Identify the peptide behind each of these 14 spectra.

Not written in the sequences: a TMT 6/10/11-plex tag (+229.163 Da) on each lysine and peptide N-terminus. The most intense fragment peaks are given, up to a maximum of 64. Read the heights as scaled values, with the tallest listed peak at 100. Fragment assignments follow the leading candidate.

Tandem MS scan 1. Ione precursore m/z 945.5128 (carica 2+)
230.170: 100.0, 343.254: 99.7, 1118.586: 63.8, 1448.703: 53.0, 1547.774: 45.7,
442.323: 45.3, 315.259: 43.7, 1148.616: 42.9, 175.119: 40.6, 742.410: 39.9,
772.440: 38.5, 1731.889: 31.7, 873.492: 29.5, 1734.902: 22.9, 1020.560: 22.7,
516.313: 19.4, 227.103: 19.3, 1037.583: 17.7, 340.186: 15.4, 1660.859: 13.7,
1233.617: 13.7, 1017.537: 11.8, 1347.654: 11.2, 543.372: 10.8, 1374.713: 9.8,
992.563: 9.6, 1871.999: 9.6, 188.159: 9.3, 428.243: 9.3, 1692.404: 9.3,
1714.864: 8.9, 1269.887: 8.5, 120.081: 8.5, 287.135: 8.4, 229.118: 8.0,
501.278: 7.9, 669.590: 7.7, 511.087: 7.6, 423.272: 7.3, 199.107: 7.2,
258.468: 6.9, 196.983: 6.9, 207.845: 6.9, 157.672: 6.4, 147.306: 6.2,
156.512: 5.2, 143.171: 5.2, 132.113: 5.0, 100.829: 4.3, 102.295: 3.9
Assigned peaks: {"230.170": "cleaved tag", "343.254": "b1", "1118.586": "y9", "1448.703": "y12", "1547.774": "y13", "442.323": "b2", "315.259": "a1", "1148.616": "b8", "175.119": "y1", "742.410": "y6", "772.440": "b5", "873.492": "b6", "1020.560": "b7", "516.313": "y4", "227.103": "internal-PE", "340.186": "internal-PEI", "1233.617": "y10", "1017.537": "y8", "1347.654": "y11", "543.372": "b3", "1374.713": "b10", "992.563": "a7", "120.081": "imm(F)", "287.135": "y2-17", "229.118": "internal-VE", "199.107": "internal-PE-28"}
Best match: LVTNDTFQPEIVER
Estimated confidence: 99%
Close rivals: n/a
Modified residues: only the fixed ones | Mass error: +0.7 ppm | Bonds covered: 10 of 13 | From protein: Erbin (ERBIN, A0A8P0P945) | Taxon: Canis lupus

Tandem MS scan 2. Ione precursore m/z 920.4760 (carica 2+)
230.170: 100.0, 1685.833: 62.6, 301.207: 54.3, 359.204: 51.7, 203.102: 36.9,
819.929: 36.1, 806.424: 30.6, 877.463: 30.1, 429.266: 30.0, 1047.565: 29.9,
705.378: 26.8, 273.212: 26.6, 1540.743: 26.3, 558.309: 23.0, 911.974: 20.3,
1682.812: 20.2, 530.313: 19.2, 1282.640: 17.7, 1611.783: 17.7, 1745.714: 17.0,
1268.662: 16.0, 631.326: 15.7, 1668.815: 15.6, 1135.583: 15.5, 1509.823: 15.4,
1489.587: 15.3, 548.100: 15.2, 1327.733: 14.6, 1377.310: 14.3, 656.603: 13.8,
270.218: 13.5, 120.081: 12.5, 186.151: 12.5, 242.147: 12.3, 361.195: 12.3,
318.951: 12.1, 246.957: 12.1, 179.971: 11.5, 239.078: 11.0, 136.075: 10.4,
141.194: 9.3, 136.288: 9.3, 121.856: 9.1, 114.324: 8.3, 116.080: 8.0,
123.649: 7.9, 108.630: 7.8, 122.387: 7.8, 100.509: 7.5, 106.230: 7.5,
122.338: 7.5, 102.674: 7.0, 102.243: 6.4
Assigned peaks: {"230.170": "cleaved tag", "301.207": "b1", "359.204": "y3", "203.102": "y2", "806.424": "b5", "429.266": "b2", "1047.565": "b7", "705.378": "b4", "273.212": "a1", "558.309": "b3", "530.313": "a3", "1282.640": "y11", "1135.583": "y10", "120.081": "imm(F)", "136.075": "imm(Y)"}
Best match: AQEFTLQYGVDRPS
Estimated confidence: 99%
Close rivals: n/a
Modified residues: only the fixed ones | Mass error: +0.5 ppm | Bonds covered: 8 of 13 | From protein: E2 ubiquitin-conjugating enzyme (UBE2L6, A0A8P0T0M8) | Taxon: Canis lupus

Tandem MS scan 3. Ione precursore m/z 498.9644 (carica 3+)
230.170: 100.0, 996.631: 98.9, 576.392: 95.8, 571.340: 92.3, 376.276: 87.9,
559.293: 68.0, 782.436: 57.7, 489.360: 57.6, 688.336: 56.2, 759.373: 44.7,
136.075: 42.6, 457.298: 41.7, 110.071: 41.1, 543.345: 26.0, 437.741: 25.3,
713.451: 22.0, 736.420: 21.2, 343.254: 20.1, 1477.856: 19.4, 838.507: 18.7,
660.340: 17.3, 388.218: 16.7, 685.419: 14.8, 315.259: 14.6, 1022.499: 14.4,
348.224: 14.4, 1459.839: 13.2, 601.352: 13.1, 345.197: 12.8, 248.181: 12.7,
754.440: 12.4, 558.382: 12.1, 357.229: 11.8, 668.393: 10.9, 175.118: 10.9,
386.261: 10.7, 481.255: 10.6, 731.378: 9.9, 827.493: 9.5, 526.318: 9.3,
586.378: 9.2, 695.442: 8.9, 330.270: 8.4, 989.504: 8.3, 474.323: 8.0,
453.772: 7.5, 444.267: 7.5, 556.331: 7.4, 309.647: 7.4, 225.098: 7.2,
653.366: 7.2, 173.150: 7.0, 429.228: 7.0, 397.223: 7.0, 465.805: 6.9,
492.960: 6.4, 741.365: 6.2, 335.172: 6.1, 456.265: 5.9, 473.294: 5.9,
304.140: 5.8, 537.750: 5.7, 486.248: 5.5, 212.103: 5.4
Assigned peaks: {"230.170": "cleaved tag", "576.392": "y3", "571.340": "b3", "376.276": "y1", "782.436": "b5", "489.360": "y2", "457.298": "b2", "110.071": "imm(H)", "543.345": "a3", "713.451": "y4", "343.254": "b1", "315.259": "a1", "348.224": "y4-18^2", "754.440": "a5", "558.382": "y3-18", "357.229": "y4^2", "668.393": "b4", "827.493": "y5", "695.442": "y4-18", "989.504": "b7-17", "453.772": "y6-18^2", "225.098": "internal-HS", "492.960": "precursor-18^3", "212.103": "internal-NP"}
Best match: INNPNHSIK
Estimated confidence: 99%
Close rivals: n/a
Modified residues: only the fixed ones | Mass error: -0.4 ppm | Bonds covered: 8 of 8

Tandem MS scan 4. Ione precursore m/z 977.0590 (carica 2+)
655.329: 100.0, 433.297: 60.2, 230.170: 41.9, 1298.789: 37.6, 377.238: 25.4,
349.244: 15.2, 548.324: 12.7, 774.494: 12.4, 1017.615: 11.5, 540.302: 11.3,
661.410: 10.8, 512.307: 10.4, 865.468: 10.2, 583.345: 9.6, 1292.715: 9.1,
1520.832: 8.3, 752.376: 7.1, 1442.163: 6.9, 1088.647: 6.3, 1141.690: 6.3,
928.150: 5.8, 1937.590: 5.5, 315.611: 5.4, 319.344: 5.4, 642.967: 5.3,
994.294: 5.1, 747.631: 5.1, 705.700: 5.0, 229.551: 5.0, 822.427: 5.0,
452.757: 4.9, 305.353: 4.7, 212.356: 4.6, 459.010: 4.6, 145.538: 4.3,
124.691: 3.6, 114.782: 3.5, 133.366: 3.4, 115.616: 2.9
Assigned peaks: {"655.329": "b3", "433.297": "y2", "230.170": "cleaved tag", "1298.789": "y11", "377.238": "b1", "349.244": "a1", "548.324": "y3", "774.494": "y5", "1017.615": "y8", "540.302": "b2", "661.410": "y4", "512.307": "a2", "865.468": "b5", "1292.715": "b10", "1520.832": "b12", "752.376": "b4", "1088.647": "y9"}
Best match: FYDPLAGSVLIDGK
Estimated confidence: 99%
Close rivals: n/a
Modified residues: only the fixed ones | Mass error: +0.5 ppm | Bonds covered: 10 of 13

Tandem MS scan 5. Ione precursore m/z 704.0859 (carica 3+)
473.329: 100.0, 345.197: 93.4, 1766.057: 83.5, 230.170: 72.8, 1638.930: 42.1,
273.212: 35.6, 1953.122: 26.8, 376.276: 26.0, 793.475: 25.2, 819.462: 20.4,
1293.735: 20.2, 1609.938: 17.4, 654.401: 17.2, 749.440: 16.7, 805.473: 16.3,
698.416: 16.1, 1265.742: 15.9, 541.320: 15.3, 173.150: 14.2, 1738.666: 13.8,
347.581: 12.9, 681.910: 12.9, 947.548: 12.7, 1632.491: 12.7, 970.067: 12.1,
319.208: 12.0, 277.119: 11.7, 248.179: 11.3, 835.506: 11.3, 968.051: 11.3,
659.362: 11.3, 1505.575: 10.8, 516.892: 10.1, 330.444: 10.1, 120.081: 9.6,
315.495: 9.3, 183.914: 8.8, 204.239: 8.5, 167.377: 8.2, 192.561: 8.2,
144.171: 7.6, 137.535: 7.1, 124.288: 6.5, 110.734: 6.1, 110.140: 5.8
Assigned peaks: {"473.329": "y2", "345.197": "b1", "1766.057": "y14", "230.170": "cleaved tag", "376.276": "y1", "793.475": "b5-17", "819.462": "b13^2", "654.401": "b4", "749.440": "y4", "698.416": "precursor-17^3", "541.320": "b3", "947.548": "b7-17", "277.119": "internal-FE", "120.081": "imm(F)"}
Best match: DPVLRPGILGNFEPK
Estimated confidence: 90%
Close rivals: n/a
Modified residues: only the fixed ones | Mass error: +0.3 ppm | Bonds covered: 6 of 14

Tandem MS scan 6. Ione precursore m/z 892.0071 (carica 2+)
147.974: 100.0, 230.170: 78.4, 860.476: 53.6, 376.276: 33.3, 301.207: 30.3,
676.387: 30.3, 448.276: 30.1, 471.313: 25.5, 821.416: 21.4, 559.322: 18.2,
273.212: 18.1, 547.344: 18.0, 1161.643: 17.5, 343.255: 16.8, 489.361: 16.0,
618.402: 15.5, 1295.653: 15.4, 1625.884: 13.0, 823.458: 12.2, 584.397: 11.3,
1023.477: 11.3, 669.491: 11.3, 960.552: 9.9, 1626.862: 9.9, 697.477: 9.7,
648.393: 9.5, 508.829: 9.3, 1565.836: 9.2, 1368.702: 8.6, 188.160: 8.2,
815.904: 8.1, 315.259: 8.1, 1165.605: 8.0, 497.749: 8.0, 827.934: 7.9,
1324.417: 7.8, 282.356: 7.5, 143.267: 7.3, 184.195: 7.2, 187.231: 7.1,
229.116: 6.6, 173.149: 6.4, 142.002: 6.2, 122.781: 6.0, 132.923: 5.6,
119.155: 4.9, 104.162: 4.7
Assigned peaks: {"230.170": "cleaved tag", "376.276": "y1", "301.207": "b1", "676.387": "b4", "448.276": "b2", "273.212": "a1", "547.344": "b3", "489.361": "y2", "618.402": "y3", "823.458": "b5", "960.552": "y6", "648.393": "a4", "1165.605": "b8"}
Best match: AFVEFLNDEIK
Estimated confidence: 99%
Close rivals: n/a
Modified residues: only the fixed ones | Mass error: +1.5 ppm | Bonds covered: 8 of 10

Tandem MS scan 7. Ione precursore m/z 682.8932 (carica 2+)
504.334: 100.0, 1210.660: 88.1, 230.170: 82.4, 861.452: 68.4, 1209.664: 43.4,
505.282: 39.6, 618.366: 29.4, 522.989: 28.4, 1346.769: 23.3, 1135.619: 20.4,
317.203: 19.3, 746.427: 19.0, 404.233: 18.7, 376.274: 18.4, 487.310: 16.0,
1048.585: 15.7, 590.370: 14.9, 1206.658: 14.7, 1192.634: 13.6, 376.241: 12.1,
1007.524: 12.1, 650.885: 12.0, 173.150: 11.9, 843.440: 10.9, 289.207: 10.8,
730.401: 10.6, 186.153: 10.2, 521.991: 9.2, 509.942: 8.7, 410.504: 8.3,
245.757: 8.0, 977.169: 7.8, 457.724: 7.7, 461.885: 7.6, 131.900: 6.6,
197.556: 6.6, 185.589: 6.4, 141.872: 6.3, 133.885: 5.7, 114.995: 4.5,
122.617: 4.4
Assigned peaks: {"504.334": "y2", "230.170": "cleaved tag", "861.452": "b6", "505.282": "b3", "618.366": "b4", "317.203": "b1", "746.427": "b5", "404.233": "b2", "376.274": "y1", "487.310": "y2-17", "1048.585": "y7", "590.370": "a4", "376.241": "a2", "843.440": "b6-18", "289.207": "a1", "730.401": "y4-17"}
Best match: SSTIQDQK
Estimated confidence: 99%
Close rivals: n/a
Modified residues: only the fixed ones | Mass error: +0.4 ppm | Bonds covered: 7 of 7 | From protein: Wiskott-Aldrich syndrome protein family member (WASF2, A0A8C0RWW1) | Taxon: Canis lupus

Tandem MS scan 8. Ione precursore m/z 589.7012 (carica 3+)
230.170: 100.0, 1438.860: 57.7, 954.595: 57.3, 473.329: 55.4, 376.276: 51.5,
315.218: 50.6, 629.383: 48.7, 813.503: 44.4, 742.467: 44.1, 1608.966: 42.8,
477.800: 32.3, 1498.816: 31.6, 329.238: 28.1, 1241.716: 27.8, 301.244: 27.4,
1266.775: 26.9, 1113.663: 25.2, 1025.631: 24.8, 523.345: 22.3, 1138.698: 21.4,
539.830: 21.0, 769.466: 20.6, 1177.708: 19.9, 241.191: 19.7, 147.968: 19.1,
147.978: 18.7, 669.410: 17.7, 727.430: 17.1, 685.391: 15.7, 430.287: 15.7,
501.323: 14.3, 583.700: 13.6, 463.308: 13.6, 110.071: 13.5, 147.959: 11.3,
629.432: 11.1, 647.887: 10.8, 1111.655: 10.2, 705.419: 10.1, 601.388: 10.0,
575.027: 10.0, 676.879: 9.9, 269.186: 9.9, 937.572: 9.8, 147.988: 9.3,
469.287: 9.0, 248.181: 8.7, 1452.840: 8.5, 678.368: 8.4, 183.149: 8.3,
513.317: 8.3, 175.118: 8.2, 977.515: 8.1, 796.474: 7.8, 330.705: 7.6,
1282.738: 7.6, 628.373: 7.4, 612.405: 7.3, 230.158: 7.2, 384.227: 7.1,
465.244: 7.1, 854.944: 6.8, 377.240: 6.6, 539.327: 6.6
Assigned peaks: {"230.170": "cleaved tag", "1438.860": "y12", "954.595": "y6", "473.329": "y2", "376.276": "y1", "315.218": "y3^2", "629.383": "b5", "813.503": "b7", "742.467": "b6", "477.800": "y6^2", "329.238": "b1", "301.244": "a1", "1266.775": "y10", "1025.631": "y7", "669.410": "y11^2", "727.430": "y4-17", "430.287": "b2", "501.323": "b3", "583.700": "precursor-18^3", "629.432": "y3", "647.887": "b11^2", "601.388": "a5", "937.572": "y6-17", "469.287": "y6-17^2", "513.317": "y7^2", "612.405": "y3-17"}
Best match: VTAGALAPLDRPK
Estimated confidence: 99%
Close rivals: n/a
Modified residues: only the fixed ones | Mass error: -0.1 ppm | Bonds covered: 9 of 12 | From protein: KIAA1217 (KIAA1217, A0A8P0S9T5) | Taxon: Canis lupus

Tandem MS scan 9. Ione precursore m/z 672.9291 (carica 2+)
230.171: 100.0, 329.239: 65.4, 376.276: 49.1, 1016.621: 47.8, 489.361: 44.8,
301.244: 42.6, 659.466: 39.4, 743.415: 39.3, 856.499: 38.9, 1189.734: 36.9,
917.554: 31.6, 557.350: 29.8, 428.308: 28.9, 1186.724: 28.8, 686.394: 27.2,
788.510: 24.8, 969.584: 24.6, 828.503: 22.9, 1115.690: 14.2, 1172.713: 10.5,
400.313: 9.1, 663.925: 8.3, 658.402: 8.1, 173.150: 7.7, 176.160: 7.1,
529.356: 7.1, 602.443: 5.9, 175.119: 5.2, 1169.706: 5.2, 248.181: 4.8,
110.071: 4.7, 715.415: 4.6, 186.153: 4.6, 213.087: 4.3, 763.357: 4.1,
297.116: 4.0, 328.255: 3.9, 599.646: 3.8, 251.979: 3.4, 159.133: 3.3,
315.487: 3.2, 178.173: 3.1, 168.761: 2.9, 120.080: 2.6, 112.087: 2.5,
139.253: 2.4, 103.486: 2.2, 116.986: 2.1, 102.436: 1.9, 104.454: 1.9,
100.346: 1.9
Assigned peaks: {"230.171": "cleaved tag", "329.239": "b1", "376.276": "y1", "1016.621": "y7", "489.361": "y2", "301.244": "a1", "659.466": "y4", "743.415": "b5", "856.499": "b6", "917.554": "y6", "557.350": "b3", "428.308": "b2", "686.394": "b4", "788.510": "y5", "969.584": "b7", "828.503": "a6", "400.313": "a2", "663.925": "precursor-18^2", "658.402": "a4", "529.356": "a3", "602.443": "y3", "715.415": "a5"}
Best match: VVEEGILK
Estimated confidence: 99%
Close rivals: n/a
Modified residues: only the fixed ones | Mass error: +0.5 ppm | Bonds covered: 7 of 7 | From protein: Catenin alpha-1 (CTNNA1, A0A8C0SQK1) | Taxon: Canis lupus

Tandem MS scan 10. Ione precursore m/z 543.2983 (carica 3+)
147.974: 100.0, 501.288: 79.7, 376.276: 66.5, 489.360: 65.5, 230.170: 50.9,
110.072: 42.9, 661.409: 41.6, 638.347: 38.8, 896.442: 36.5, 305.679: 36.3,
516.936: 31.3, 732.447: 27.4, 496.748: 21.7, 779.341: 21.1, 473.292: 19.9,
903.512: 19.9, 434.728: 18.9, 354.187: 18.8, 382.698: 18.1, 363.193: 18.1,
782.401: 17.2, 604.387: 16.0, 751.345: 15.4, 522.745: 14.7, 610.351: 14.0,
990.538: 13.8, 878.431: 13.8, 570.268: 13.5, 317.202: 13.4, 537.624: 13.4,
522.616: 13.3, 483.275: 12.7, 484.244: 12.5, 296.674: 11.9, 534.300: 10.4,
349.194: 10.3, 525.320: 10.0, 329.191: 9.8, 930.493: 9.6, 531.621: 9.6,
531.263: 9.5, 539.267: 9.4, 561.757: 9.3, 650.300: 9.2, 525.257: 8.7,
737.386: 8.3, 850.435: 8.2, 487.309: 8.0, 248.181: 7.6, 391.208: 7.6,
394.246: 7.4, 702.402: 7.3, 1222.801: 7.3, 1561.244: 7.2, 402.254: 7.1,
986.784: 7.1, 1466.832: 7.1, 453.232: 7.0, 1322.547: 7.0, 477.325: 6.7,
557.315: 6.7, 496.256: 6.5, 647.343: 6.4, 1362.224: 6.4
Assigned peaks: {"501.288": "b3", "376.276": "y1", "489.360": "y2", "230.170": "cleaved tag", "110.072": "imm(H)", "661.409": "y4", "638.347": "b4", "896.442": "b7", "732.447": "y5", "473.292": "a3", "903.512": "y7", "354.187": "b5-18^2", "382.698": "b6-18^2", "363.193": "b5^2", "782.401": "b6", "604.387": "y3", "610.351": "a4", "990.538": "y8", "878.431": "b7-18", "570.268": "b10^2", "317.202": "b1", "537.624": "precursor-17^3", "483.275": "b3-18", "484.244": "b8^2", "561.757": "b10-17^2", "647.343": "y11-18^2"}
Best match: SPSHSGNAGDLK
Estimated confidence: 99%
Close rivals: n/a
Modified residues: only the fixed ones | Mass error: -0.0 ppm | Bonds covered: 10 of 11

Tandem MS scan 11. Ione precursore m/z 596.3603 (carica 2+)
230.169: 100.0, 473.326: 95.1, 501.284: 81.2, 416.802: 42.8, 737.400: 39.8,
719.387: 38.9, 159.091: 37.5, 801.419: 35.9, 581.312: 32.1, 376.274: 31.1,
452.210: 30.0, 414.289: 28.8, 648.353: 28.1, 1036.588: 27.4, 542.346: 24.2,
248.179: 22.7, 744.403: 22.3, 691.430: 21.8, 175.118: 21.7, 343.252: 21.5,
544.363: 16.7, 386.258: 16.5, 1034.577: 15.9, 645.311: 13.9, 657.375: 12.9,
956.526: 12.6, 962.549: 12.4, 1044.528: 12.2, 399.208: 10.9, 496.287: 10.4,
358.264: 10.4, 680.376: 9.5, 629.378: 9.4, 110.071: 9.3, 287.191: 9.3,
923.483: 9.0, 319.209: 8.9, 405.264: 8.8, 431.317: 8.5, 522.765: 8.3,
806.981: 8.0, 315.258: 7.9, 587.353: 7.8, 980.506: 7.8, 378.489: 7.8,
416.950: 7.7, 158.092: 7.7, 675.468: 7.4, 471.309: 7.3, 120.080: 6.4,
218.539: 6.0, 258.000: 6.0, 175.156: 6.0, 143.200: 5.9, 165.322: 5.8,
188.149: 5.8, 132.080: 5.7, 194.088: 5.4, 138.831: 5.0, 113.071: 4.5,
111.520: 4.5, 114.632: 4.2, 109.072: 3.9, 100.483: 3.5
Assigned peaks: {"230.169": "cleaved tag", "473.326": "y2", "501.284": "b3", "719.387": "b5", "376.274": "y1", "648.353": "b4", "691.430": "y4", "544.363": "y3", "386.258": "b2", "358.264": "a2", "287.191": "b1", "587.353": "precursor-18^2", "120.080": "imm(F)"}
Best match: GVDFAPK
Estimated confidence: 99%
Close rivals: n/a
Modified residues: only the fixed ones | Mass error: -0.4 ppm | Bonds covered: 6 of 6 | From protein: Ski2 like RNA helicase (SKIC2, A0A8I3RXW7) | Taxon: Canis lupus

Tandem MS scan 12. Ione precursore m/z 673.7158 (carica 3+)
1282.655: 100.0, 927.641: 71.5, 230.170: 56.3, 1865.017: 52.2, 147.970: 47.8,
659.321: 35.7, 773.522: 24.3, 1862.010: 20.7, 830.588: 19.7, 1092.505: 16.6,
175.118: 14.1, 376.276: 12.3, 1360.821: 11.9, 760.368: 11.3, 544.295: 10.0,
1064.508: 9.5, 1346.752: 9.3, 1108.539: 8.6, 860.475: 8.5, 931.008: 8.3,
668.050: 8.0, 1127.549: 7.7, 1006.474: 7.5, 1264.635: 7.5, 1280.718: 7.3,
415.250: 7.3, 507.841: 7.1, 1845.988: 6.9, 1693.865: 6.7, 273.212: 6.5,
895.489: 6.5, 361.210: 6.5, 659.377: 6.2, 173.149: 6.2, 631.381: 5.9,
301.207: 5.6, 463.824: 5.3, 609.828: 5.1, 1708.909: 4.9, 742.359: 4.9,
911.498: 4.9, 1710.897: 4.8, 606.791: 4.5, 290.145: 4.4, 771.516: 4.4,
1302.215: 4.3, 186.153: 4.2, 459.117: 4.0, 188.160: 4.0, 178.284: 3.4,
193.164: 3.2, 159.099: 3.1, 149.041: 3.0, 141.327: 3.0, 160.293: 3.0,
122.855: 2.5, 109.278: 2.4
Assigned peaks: {"927.641": "y4", "230.170": "cleaved tag", "659.321": "b4", "830.588": "y3", "1092.505": "b9", "376.276": "y1", "1360.821": "y9", "760.368": "b5", "544.295": "b3", "1064.508": "a9", "415.250": "b2", "507.841": "y5^2", "273.212": "a1", "301.207": "b1", "742.359": "b5-18"}
Best match: ANEDTTSGSPPKK
Estimated confidence: 99%
Close rivals: n/a
Modified residues: only the fixed ones | Mass error: +0.1 ppm | Bonds covered: 9 of 12 | From protein: Apoptosis inhibitor 5 (API5, A0A8P0SC54) | Taxon: Canis lupus

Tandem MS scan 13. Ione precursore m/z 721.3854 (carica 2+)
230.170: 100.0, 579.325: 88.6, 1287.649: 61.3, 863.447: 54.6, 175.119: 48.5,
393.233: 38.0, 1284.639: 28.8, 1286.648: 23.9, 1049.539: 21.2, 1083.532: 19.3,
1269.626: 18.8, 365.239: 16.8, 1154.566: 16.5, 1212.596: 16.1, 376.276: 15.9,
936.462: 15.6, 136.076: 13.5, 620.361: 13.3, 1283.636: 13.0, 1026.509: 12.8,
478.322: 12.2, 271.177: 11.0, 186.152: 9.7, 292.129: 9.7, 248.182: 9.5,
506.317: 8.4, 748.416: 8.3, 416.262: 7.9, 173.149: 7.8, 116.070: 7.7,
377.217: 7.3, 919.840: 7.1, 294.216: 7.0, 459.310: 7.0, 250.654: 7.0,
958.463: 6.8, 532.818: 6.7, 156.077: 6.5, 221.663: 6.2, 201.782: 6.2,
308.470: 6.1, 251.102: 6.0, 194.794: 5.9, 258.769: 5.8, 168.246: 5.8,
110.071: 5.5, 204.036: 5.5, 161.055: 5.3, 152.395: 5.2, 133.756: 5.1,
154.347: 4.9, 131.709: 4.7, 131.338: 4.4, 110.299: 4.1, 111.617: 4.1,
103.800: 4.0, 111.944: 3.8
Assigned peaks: {"230.170": "cleaved tag", "579.325": "y5", "863.447": "b5", "175.119": "y1", "393.233": "b1", "1049.539": "y9", "1083.532": "b7", "365.239": "a1", "1154.566": "b8", "936.462": "y8", "136.076": "imm(Y)", "620.361": "b3", "1026.509": "b6", "478.322": "a2", "271.177": "y2-17", "292.129": "internal-YGA", "506.317": "b2", "748.416": "b4", "416.262": "y4"}
Best match: YLNQDYGALR
Estimated confidence: 99%
Close rivals: n/a
Modified residues: only the fixed ones | Mass error: -0.1 ppm | Bonds covered: 9 of 9 | From protein: Calpain-2 catalytic subunit (CAPN2, A0A8C0SUD0) | Taxon: Canis lupus

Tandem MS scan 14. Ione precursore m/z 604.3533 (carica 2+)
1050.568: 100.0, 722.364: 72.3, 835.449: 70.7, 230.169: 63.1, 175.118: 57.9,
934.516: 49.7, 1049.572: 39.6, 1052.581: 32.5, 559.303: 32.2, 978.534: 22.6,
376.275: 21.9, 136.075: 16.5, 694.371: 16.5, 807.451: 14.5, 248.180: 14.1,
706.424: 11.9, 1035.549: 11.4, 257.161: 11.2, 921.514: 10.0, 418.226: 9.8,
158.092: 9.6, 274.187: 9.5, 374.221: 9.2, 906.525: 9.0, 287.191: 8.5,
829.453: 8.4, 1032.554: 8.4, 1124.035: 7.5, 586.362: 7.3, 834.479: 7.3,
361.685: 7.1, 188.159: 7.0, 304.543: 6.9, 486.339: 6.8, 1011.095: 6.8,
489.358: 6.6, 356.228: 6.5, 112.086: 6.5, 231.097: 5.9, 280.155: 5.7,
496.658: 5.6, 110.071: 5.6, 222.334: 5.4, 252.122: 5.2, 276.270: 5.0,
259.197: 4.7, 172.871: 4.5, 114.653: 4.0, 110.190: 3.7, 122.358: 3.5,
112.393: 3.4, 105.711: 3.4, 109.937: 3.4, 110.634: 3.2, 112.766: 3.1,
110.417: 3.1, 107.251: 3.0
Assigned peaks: {"722.364": "b5", "835.449": "b6", "230.169": "cleaved tag", "175.118": "y1", "934.516": "b7", "559.303": "b4", "136.075": "imm(Y)", "694.371": "a5", "807.451": "a6", "706.424": "y6", "257.161": "y2-17", "921.514": "y8", "158.092": "y1-17", "274.187": "y2", "374.221": "b2", "906.525": "a7", "287.191": "b1", "834.479": "y7", "486.339": "y4", "356.228": "y3-17", "112.086": "imm(R-17)", "259.197": "a1"}
Best match: GSQGYLVVR
Estimated confidence: 99%
Close rivals: n/a
Modified residues: only the fixed ones | Mass error: -0.3 ppm | Bonds covered: 8 of 8 | From protein: Sad1 and UNC84 domain containing 1 (SUN1, A0A8C0QQ82) | Taxon: Canis lupus

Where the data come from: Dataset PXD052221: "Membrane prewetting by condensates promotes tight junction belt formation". The sample comes from Canis lupus familiaris. Proteolytic enzyme: trypsin. The data come from Orbitrap Fusion Lumos.